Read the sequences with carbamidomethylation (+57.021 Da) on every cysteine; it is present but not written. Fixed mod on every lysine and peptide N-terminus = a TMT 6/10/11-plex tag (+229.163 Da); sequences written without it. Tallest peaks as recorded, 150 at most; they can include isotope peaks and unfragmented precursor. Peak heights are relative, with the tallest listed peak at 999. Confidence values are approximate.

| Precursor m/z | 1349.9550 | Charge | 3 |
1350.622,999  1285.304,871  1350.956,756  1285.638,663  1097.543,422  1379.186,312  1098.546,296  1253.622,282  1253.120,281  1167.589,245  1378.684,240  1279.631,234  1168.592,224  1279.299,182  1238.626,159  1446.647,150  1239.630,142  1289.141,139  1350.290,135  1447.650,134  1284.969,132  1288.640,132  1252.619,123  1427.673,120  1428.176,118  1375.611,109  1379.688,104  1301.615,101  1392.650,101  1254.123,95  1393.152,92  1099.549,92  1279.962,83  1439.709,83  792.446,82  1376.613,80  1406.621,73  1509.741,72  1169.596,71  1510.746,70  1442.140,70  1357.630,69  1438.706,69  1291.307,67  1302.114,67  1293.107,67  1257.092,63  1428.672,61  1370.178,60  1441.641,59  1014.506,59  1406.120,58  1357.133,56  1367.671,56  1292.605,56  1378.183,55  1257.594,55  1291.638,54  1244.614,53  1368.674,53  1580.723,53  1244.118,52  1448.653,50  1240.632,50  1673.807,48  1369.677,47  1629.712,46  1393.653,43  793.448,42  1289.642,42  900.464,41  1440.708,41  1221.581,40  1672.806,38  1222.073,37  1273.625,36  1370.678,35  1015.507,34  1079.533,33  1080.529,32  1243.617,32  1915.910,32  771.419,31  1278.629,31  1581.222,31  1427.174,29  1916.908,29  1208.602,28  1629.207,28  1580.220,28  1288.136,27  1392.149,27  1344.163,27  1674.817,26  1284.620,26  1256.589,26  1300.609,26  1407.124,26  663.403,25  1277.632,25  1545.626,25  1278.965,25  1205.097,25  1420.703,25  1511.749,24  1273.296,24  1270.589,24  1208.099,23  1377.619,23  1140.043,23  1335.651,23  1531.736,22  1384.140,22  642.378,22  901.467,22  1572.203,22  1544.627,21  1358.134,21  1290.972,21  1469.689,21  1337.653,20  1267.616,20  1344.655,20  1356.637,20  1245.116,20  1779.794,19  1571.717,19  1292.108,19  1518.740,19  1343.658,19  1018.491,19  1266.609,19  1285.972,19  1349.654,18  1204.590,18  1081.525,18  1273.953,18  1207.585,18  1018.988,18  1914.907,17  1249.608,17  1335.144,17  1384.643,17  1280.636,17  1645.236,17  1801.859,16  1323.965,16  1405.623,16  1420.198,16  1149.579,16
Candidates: {"NLANEENT[Phospho]PT[Phospho]APHLIENQYAAEAPYDEWTK": "secure"}
Chemical formula: C167[13C]8H263N41[15N]2O63P2
Intensity explained: 40%
Bonds covered: 16 of 29
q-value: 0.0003
Protein match: Small ribosomal subunit protein uS2 (RPS2, Q8IJD4)
Position in protein: 213-242
Organism: Plasmodium falciparum
Observed mass: 4046.843 Da
Residues whose order the peaks leave open: N1-N4, P9-T10, P12-E16, N17-Q18, P24-D26, W28-K30
Assignments:
b4: 642.378
y3: 663.403
b5: 771.419
y4: 792.446
y4 iso1: 793.448
b6: 900.464
b6 iso1: 901.467
b7: 1014.506
b7 iso1: 1015.507
b16-H3PO4++: 1018.491
b16-H3PO4++ iso1: 1018.988
b8-H3PO4: 1097.543
b8-H3PO4 iso1: 1098.546
b8-H3PO4 iso2: 1099.549
y7-H2O: 1149.579
y7: 1167.589
y7 iso1: 1168.592
y7 iso2: 1169.596
y8: 1238.626
y8 iso1: 1239.630
y8 iso2: 1240.632
y19-H2O++: 1243.617
y19-H2O++ iso1: 1244.118
y19-H2O++ iso2: 1244.614
y19-H2O++ iso3: 1245.116
y19++: 1252.619
y19++ iso1: 1253.120
y19++ iso2: 1253.622
y19++ iso3: 1254.123
b20-H3PO4++: 1256.589
b20-H3PO4++ iso1: 1257.092
b20-H3PO4++ iso2: 1257.594
y20++: 1288.136
b21-H3PO4++: 1292.108
b21-H3PO4++ iso1: 1292.605
b21-H3PO4++ iso2: 1293.107
b22-H3PO4++: 1356.637
b22-H3PO4++ iso1: 1357.133
b22-H3PO4++ iso2: 1357.630
b22-H3PO4++ iso3: 1358.134
y9: 1367.671
y9 iso1: 1368.674
y9 iso2: 1369.677
y9 iso3: 1370.678
b10-H3PO4: 1375.611
b10-H3PO4 iso1: 1376.613
b10-H3PO4 iso2: 1377.619
y22-H3PO4++: 1378.183
b23-H3PO4++: 1392.149
b22++: 1405.623
y22++: 1427.174
y10: 1438.706
y10 iso1: 1439.709
y10 iso2: 1440.708
b11-H3PO4: 1446.647
b11-H3PO4 iso1: 1447.650
b11-H3PO4 iso2: 1448.653
y11: 1509.741
y11 iso1: 1510.746
y11 iso2: 1511.749
b11: 1544.627
b11 iso1: 1545.626
y12: 1672.806
y12 iso1: 1673.807
y12 iso2: 1674.817
y14: 1914.907
y14 iso1: 1915.910
y14 iso2: 1916.908

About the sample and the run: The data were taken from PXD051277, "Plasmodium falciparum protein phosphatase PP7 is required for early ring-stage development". The origin of the sample is Plasmodium falciparum 3D7. Conditions of this sample: strain: 3D7 DiCre PP7-HA:loxP; material: schizonts (saponin-lysed parasite pellet); medium: RPMI 1640 with Albumax II in human erythrocytes; extract: SMOAC phosphopeptide enrichment, basic reversed-phase fractionation; tmt channels: vehicle (DMSO) vs rapamycin-induced PP7 disruption, 5 each; fraction: fraction 4. Cleaved with trypsin. Tandem mass spectra were obtained on Orbitrap Eclipse by means of CID fragmentation.